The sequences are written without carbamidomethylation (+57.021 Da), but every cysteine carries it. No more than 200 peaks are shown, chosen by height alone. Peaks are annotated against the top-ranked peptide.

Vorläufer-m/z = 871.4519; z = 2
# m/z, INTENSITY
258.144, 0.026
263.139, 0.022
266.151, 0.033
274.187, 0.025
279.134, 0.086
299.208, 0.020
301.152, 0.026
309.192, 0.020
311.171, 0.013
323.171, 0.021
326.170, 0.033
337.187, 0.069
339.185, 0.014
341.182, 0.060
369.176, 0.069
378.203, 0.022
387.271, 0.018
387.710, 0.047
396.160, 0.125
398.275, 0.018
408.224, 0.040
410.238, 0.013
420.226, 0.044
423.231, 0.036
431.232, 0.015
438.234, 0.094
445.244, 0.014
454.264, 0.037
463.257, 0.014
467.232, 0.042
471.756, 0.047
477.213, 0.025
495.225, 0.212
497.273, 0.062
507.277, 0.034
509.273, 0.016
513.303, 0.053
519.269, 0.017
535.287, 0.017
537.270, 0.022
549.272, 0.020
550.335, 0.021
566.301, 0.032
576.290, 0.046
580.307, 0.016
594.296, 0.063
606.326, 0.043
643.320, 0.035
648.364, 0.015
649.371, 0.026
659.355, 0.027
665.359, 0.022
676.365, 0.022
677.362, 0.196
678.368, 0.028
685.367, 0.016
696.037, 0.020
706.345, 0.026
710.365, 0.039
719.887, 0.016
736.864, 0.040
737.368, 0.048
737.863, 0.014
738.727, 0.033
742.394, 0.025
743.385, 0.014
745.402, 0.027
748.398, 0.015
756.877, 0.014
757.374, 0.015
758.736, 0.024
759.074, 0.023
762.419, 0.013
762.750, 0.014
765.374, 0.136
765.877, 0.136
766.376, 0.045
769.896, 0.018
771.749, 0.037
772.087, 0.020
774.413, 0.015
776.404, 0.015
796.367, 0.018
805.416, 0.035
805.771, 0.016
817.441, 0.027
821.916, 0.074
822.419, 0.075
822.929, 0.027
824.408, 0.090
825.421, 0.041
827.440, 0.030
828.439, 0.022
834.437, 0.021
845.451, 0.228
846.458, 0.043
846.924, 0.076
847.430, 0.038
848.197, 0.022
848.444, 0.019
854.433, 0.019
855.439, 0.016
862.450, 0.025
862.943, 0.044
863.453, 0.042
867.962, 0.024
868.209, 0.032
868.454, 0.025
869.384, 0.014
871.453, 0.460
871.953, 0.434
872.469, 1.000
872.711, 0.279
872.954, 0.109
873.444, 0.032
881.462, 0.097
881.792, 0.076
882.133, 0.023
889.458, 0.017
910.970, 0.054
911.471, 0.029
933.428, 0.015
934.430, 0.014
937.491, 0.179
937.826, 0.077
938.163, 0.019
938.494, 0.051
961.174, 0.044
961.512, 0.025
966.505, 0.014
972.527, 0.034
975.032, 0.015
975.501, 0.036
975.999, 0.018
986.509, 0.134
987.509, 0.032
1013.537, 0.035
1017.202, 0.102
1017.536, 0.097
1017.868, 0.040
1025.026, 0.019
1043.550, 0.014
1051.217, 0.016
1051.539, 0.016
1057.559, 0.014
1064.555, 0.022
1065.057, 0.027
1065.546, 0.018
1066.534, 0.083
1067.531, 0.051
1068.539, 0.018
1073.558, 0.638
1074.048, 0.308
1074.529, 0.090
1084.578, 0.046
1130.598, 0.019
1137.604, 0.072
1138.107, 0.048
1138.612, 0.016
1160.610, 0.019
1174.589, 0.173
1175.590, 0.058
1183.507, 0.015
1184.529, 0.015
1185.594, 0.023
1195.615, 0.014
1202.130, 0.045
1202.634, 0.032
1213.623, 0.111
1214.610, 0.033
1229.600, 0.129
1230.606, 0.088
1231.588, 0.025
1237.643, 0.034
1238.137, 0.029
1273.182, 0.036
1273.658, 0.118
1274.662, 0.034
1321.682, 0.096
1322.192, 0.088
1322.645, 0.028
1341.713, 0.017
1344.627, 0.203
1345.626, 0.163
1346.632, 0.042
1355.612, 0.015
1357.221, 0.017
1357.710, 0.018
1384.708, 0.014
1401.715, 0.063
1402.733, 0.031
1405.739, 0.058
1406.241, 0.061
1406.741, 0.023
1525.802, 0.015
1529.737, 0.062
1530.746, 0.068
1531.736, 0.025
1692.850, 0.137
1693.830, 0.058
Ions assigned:
y2 +VR	274.187
y3 +L	387.271
y4 +Y	550.335
y5 +C	710.365
y6 +N	824.408
y7 +L	937.491
y8 +E	1066.534
y9 +Y	1229.600
y10 +D	1344.627
y11 2+ +K	736.864
y12 +G	1529.737
y12 2+	765.374
y13 2+ +L	821.916
b4	398.275
b5 +D	513.303
b6 +Y	676.365
b7 +E	805.416
precursor-H2O 2+	862.450
precursor-NH3 2+	862.943
precursor 2+	871.453
y11 2+ 13C	737.368
y11 2+ 13C2	737.863
y12 2+ 13C	765.877
y12 2+ 13C2	766.376
y13 2+ 13C	822.419
precursor-NH3 2+ 13C	863.453
precursor 2+ 13C	871.953
y7 13C	938.494
y8 13C	1067.531
y8 13C2	1068.539
y9 13C	1230.606
y10 13C	1345.626
y10 13C2	1346.632
y12 13C	1530.746
y12 13C2	1531.736
Top hit: VLGKDYELNCYLVR
Chance of being right: 0.99
Also possible: none
Order taken from the database: V13-R14

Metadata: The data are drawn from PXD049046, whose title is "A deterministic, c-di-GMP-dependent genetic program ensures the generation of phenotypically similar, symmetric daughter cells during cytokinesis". Sample origin: Myxococcus xanthus. Sample details: material: cells; treatment: biotin 100 µM and cephalexin 35 µg/ml; time: 4 h; medium: 1% CTT liquid medium; extract: streptavidin enrichment of biotinylated proteins, on-bead tryptic digest. Peptides were produced with trypsin as the protease. Mass spectrometer Orbitrap Exploris 480, fragmentation HCD.